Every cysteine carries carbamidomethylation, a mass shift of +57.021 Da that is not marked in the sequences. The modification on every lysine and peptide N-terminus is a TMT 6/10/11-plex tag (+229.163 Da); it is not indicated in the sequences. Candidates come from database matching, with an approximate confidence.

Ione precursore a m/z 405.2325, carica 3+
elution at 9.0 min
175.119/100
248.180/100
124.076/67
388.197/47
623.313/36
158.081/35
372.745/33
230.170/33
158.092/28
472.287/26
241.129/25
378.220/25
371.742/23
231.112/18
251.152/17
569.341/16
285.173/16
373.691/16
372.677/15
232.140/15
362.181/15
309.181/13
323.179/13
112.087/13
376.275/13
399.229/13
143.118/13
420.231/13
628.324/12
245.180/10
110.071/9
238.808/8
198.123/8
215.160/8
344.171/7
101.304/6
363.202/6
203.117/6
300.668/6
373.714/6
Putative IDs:
1. RDGSPPLSR (confidence 0.99)
Mods: only the fixed ones
Elemental formula: C48[13C]4H89N16[15N]O16
Calculated mass: 1212.6778 Da
Precursor mass error: -1.7 ppm
Backbone bonds with an ion: 5 of 8
Fragment ions:
y1 175.119
whole tag 230.170
y1-NH3 158.092
y4 472.287
b2++ 251.152
y5 569.341
y5++ 285.173
b4++ 323.179
immonium R-NH3 112.087
parent-H2O+++ 399.229
b6++ 420.231
b4-NH3 628.324

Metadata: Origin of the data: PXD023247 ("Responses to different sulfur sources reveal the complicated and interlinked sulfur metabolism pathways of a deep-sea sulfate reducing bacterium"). Derived from Oceanidesulfovibrio marinus. The protease used was trypsin. The fragmentation method was HCD, and the measurements were made on Q Exactive Plus.